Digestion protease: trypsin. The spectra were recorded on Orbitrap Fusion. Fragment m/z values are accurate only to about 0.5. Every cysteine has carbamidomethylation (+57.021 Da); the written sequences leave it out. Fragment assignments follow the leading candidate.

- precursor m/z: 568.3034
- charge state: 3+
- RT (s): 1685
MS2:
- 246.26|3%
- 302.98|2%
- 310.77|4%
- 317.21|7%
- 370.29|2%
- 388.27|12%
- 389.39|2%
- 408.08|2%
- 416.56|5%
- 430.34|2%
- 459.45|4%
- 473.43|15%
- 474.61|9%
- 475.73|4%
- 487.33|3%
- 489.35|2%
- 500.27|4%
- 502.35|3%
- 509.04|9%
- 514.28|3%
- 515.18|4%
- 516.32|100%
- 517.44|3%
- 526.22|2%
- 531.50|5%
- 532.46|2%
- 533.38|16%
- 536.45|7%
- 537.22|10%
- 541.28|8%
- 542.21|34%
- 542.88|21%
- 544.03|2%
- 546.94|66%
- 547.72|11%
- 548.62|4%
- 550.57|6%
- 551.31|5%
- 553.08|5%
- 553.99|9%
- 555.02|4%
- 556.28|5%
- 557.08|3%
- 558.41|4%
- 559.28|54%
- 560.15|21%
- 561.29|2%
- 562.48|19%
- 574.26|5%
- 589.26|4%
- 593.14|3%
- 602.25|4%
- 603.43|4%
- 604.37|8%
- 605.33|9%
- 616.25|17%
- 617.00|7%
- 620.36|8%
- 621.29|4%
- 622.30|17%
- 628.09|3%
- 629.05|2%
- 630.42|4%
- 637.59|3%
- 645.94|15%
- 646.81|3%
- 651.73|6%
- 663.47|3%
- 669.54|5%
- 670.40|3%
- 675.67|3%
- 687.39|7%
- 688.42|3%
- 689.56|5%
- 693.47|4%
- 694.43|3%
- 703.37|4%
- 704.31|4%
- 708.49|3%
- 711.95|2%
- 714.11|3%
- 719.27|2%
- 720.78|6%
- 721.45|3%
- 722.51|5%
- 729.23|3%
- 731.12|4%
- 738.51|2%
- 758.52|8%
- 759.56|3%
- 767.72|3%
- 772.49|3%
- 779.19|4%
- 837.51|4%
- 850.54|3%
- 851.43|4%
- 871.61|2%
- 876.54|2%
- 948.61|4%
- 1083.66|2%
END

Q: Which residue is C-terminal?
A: That is lysine (K).

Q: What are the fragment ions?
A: y3 317.21; b3 388.27; b3 M+1 389.39; y4 430.34; b8++ 473.43; b9++ 509.04; y10-H2O++ 533.38; y5-NH3 541.28; y10++ 542.21; y5 558.41; prec-H2O+++ 562.48; b5 620.36; b5 M+1 621.29; y6 687.39; y6 M+1 688.42; y7 758.52; y7 M+1 759.56; y8 871.61; y10 1083.66

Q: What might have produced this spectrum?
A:
1. HIHMTPDIAEQLGLK [almost certain]

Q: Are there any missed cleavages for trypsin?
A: No missed sites.